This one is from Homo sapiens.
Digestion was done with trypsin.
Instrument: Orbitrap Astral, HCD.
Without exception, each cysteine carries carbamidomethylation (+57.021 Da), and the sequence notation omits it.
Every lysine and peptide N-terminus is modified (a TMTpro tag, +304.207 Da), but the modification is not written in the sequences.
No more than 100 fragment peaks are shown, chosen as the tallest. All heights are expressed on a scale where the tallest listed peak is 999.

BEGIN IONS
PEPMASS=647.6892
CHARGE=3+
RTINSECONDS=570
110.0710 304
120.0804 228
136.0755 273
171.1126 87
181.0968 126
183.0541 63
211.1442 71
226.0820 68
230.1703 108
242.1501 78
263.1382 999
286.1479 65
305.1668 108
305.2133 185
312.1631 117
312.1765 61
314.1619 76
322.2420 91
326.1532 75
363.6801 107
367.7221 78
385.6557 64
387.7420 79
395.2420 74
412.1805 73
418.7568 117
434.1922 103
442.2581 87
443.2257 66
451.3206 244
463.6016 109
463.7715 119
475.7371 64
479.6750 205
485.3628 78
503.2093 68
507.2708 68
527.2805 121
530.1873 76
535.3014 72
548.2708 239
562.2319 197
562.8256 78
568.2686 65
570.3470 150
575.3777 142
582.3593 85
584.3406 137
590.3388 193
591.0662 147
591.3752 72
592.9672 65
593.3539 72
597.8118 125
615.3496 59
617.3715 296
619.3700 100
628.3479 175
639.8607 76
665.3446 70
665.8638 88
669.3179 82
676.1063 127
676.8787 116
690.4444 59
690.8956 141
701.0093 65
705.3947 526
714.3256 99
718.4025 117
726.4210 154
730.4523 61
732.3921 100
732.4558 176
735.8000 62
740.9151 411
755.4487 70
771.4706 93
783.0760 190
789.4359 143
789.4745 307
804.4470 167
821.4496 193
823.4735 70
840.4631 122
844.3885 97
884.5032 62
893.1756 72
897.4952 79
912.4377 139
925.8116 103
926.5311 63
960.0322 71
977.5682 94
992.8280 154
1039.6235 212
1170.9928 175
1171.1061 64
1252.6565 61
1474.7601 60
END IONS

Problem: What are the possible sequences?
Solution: TNVLGHLQQGGAPTPF
Conf.: 99%

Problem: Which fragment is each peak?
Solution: 110.0710 (imm. H), 120.0804 (imm. F), 263.1382 (y2), 305.2133 (tag ion), 443.2257 (y4-H2O), 463.7715 (b6^2), 584.3406 (b8^2), 591.3752 (a3), 619.3700 (b3), 639.8607 (b9-NH3^2), 676.8787 (b10^2), 705.3947 (b11^2), 732.3921 (b12-NH3^2), 732.4558 (b4), 740.9151 (b12^2), 771.4706 (b5-H2O), 789.4359 (b13^2), 789.4745 (b5), 926.5311 (b6), 1039.6235 (b7)

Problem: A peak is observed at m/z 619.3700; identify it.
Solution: The signal at m/z 619.3700 corresponds to b3, namely the first 3 residues (TNV), charge 1+.